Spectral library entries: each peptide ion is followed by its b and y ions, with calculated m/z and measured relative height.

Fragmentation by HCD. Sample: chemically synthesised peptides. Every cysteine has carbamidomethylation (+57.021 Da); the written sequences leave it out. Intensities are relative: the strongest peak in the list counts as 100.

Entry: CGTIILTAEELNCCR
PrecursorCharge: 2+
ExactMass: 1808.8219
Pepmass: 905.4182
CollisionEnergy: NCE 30
peaks:
- mz: 175.119
  intensity: 3
  assignment: "y1"
- mz: 218.059
  intensity: 10
  assignment: "b2"
- mz: 319.107
  intensity: 57
  assignment: "b3"
- mz: 432.191
  intensity: 32
  assignment: "b4"
- mz: 495.180
  intensity: 7
  assignment: "y3"
- mz: 545.275
  intensity: 20
  assignment: "b5"
- mz: 609.223
  intensity: 15
  assignment: "y4"
- mz: 658.359
  intensity: 5
  assignment: "b6"
- mz: 722.307
  intensity: 17
  assignment: "y5"
- mz: 851.350
  intensity: 19
  assignment: "y6"
- mz: 980.392
  intensity: 36
  assignment: "y7"
- mz: 1051.430
  intensity: 52
  assignment: "y8"
- mz: 1088.529
  intensity: 2
  assignment: "b10"
- mz: 1152.477
  intensity: 100
  assignment: "y9"
- mz: 1265.561
  intensity: 97
  assignment: "y10"
- mz: 1378.645
  intensity: 55
  assignment: "y11"
- mz: 1491.729
  intensity: 10
  assignment: "y12"

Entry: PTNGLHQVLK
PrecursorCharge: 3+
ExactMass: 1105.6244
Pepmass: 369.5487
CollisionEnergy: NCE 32
peaks:
- mz: 147.113
  intensity: 100
  assignment: "y1"
- mz: 199.108
  intensity: 20
  assignment: "b2"
- mz: 260.197
  intensity: 37
  assignment: "y2"
- mz: 310.661
  intensity: 18
  assignment: "b6++"
- mz: 312.695
  intensity: 22
  assignment: "y5++"
- mz: 313.151
  intensity: 6
  assignment: "b3"
- mz: 359.265
  intensity: 14
  assignment: "y3"
- mz: 369.237
  intensity: 7
  assignment: "y6++"
- mz: 370.172
  intensity: 25
  assignment: "b4"
- mz: 374.690
  intensity: 80
  assignment: "b7++"
- mz: 397.748
  intensity: 10
  assignment: "y7++"
- mz: 424.225
  intensity: 4
  assignment: "b8++"
- mz: 454.769
  intensity: 8
  assignment: "y8++"
- mz: 483.256
  intensity: 10
  assignment: "b5"
- mz: 487.324
  intensity: 20
  assignment: "y4"
- mz: 505.293
  intensity: 6
  assignment: "y9++"
- mz: 620.315
  intensity: 35
  assignment: "b6"
- mz: 624.383
  intensity: 36
  assignment: "y5"
- mz: 737.467
  intensity: 5
  assignment: "y6"
- mz: 748.374
  intensity: 9
  assignment: "b7"
- mz: 794.488
  intensity: 20
  assignment: "y7"
- mz: 847.442
  intensity: 2
  assignment: "b8"
- mz: 908.531
  intensity: 4
  assignment: "y8"

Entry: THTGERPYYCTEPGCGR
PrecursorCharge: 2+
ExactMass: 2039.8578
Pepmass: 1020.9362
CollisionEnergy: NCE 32
peaks:
- mz: 175.119
  intensity: 10
  assignment: "y1"
- mz: 232.140
  intensity: 5
  assignment: "y2"
- mz: 239.114
  intensity: 29
  assignment: "b2"
- mz: 340.162
  intensity: 9
  assignment: "b3"
- mz: 526.226
  intensity: 6
  assignment: "b5"
- mz: 546.245
  intensity: 100
  assignment: "y5"
- mz: 682.327
  intensity: 17
  assignment: "b6"
- mz: 758.327
  intensity: 19
  assignment: "y12++"
- mz: 851.359
  intensity: 5
  assignment: "y14++"
- mz: 936.366
  intensity: 4
  assignment: "y8"
- mz: 970.412
  intensity: 6
  assignment: "y16++"
- mz: 1099.430
  intensity: 5
  assignment: "y9"
- mz: 1359.546
  intensity: 30
  assignment: "y11"
- mz: 1495.627
  intensity: 41
  assignment: "b12"
- mz: 1649.701
  intensity: 3
  assignment: "b14"

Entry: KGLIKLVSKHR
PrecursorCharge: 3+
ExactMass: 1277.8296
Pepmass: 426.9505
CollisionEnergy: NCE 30
peaks:
- mz: 175.119
  intensity: 27
  assignment: "y1"
- mz: 186.124
  intensity: 2
  assignment: "b2"
- mz: 220.640
  intensity: 2
  assignment: "y3++"
- mz: 264.156
  intensity: 8
  assignment: "y4++"
- mz: 299.208
  intensity: 5
  assignment: "b3"
- mz: 312.178
  intensity: 20
  assignment: "y2"
- mz: 313.690
  intensity: 14
  assignment: "y5++"
- mz: 327.239
  intensity: 6
  assignment: "b6++"
- mz: 370.232
  intensity: 7
  assignment: "y6++"
- mz: 376.773
  intensity: 2
  assignment: "b7++"
- mz: 412.292
  intensity: 15
  assignment: "b4"
- mz: 434.280
  intensity: 21
  assignment: "y7++"
- mz: 440.273
  intensity: 17
  assignment: "y3"
- mz: 490.822
  intensity: 16
  assignment: "y8++"
- mz: 527.305
  intensity: 85
  assignment: "y4"
- mz: 540.387
  intensity: 13
  assignment: "b5"
- mz: 547.364
  intensity: 11
  assignment: "y9++"
- mz: 575.875
  intensity: 100
  assignment: "y10++"
- mz: 626.373
  intensity: 54
  assignment: "y5"
- mz: 653.471
  intensity: 6
  assignment: "b6"
- mz: 739.457
  intensity: 30
  assignment: "y6"
- mz: 867.552
  intensity: 13
  assignment: "y7"

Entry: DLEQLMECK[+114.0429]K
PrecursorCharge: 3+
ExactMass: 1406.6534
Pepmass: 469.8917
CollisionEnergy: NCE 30
peaks:
- mz: 147.113
  intensity: 19
  assignment: "y1"
- mz: 229.118
  intensity: 53
  assignment: "b2"
- mz: 358.161
  intensity: 16
  assignment: "b3"
- mz: 389.251
  intensity: 22
  assignment: "y2"
- mz: 405.186
  intensity: 12
  assignment: "y5++"
- mz: 461.728
  intensity: 14
  assignment: "y6++"
- mz: 486.219
  intensity: 29
  assignment: "b4"
- mz: 525.757
  intensity: 5
  assignment: "y7++"
- mz: 549.281
  intensity: 68
  assignment: "y3"
- mz: 590.278
  intensity: 8
  assignment: "y8++"
- mz: 599.304
  intensity: 16
  assignment: "b5"
- mz: 678.324
  intensity: 100
  assignment: "y4"
- mz: 809.364
  intensity: 83
  assignment: "y5"
- mz: 922.448
  intensity: 55
  assignment: "y6"

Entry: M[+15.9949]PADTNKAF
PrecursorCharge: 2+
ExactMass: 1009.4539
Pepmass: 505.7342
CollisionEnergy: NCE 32
peaks:
- mz: 166.086
  intensity: 100
  assignment: "y1"
- mz: 237.123
  intensity: 56
  assignment: "y2"
- mz: 245.095
  intensity: 53
  assignment: "b2"
- mz: 316.133
  intensity: 34
  assignment: "b3"
- mz: 365.218
  intensity: 25
  assignment: "y3"
- mz: 423.195
  intensity: 35
  assignment: "b8++"
- mz: 431.159
  intensity: 14
  assignment: "b4"
- mz: 432.217
  intensity: 60
  assignment: "y8++"
- mz: 479.261
  intensity: 16
  assignment: "y4"
- mz: 532.207
  intensity: 14
  assignment: "b5"
- mz: 580.309
  intensity: 21
  assignment: "y5"
- mz: 646.250
  intensity: 23
  assignment: "b6"
- mz: 695.336
  intensity: 40
  assignment: "y6"
- mz: 766.373
  intensity: 45
  assignment: "y7"
- mz: 774.345
  intensity: 15
  assignment: "b7"
- mz: 845.382
  intensity: 9
  assignment: "b8"
- mz: 863.426
  intensity: 43
  assignment: "y8"